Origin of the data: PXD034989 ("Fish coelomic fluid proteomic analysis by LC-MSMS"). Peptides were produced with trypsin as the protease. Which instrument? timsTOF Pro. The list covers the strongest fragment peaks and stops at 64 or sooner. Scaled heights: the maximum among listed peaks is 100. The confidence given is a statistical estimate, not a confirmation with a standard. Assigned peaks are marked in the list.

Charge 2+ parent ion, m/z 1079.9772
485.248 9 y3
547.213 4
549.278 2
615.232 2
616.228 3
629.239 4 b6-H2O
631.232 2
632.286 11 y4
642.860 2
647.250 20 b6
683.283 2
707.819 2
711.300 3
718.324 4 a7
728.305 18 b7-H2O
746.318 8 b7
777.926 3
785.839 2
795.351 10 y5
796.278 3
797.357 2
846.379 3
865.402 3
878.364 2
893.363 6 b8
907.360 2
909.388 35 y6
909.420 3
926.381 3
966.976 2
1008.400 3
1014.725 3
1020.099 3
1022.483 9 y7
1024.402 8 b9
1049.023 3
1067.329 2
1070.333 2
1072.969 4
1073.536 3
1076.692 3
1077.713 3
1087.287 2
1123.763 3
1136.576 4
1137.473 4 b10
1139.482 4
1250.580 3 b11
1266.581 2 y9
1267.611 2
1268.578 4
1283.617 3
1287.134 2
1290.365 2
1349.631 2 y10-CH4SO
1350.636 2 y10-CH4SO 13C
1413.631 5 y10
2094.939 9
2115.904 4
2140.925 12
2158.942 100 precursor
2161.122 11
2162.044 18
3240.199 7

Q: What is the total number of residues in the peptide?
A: Its length is 17 residues.

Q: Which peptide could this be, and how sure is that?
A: {"DLDSDTVM(+15.99)MLINYM(+15.99)YFR": "95%"}

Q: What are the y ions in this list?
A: y3, y4, y5, y6, y7, y9 and y10.